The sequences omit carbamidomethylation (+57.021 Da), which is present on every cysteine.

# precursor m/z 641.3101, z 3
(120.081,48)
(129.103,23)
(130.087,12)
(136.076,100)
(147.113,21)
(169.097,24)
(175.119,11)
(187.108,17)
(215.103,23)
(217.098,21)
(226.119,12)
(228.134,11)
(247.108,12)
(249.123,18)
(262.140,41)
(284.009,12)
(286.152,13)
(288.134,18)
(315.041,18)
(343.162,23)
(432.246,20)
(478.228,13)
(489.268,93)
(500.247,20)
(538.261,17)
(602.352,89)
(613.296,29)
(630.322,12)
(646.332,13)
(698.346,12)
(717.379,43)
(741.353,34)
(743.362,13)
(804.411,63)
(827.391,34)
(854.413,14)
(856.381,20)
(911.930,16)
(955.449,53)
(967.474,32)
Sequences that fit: {"VDERPTEQYSDIGGLDK": "99%"}
Mods: none
Formula: C81H128N22O32
Calculated monoisotopic mass: 1920.9065 Da
Bonds covered: 13 of 16
Observed mass: 1920.908 Da
Order taken from the database: E3-R4, P5-T6, G14-L15
Identified fragments: y1 +K (147.113), y2 +D (262.140), y4 +GL (432.246), y5 +G (489.268), y6 +I (602.352), y7 +D (717.379), y8 +S (804.411), y9 +Y (967.474), y15^2 (854.413), y16^2 +D (911.930), b2 +VD (215.103), b4 +ER (500.247), b6 +PT (698.346), b7 +E (827.391), b8 +Q (955.449), b8^2 (478.228), y1-H2O (129.103), y1-NH3 (130.087), a2 (187.108), internal IGG (228.134), internal ER (286.152), internal DIGG (343.162), Imm-Y (136.076)

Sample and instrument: Species sampled: Homo sapiens. Fragmentation = HCD.